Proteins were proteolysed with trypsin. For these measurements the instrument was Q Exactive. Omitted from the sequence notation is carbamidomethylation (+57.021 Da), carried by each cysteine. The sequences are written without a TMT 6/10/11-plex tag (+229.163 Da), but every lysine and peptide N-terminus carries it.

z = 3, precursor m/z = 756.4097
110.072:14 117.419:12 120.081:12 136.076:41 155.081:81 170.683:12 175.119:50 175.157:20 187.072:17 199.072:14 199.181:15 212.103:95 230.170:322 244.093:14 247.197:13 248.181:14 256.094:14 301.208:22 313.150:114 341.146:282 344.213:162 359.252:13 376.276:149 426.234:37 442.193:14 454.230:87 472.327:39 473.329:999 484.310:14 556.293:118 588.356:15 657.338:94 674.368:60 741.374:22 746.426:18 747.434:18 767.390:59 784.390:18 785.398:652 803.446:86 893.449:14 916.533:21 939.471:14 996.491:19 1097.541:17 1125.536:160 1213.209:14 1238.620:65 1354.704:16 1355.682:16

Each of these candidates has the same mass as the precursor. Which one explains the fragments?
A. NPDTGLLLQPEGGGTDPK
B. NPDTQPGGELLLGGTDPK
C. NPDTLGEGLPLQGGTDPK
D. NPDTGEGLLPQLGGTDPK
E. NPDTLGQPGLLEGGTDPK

Pick B, NPDTQPGGELLLGGTDPK. Matched b and y ions stand at 8 for A, 14 for B, 8 for C, 9 for D and 8 for E.

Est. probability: 99%
Annotated peaks:
376.276: y1 +K
473.329: y2 +P
588.356: y3 +D
746.426: y5 +GT
803.446: y6 +G
916.533: y7 +L
344.213: b1 +N
556.293: b3 +PD
657.338: b4 +T
785.398: b5 +Q
939.471: b7 +PG
996.491: b8 +G
1125.536: b9 +E
1238.620: b10 +L
359.252: y1-NH3
767.390: b5-H2O
1097.541: a9
155.081: internal PG
187.072: internal GE
212.103: internal PGG
244.093: internal GGE
341.146: internal PGGE
442.193: internal PDTQ
454.230: internal PGGEL
230.170: whole tag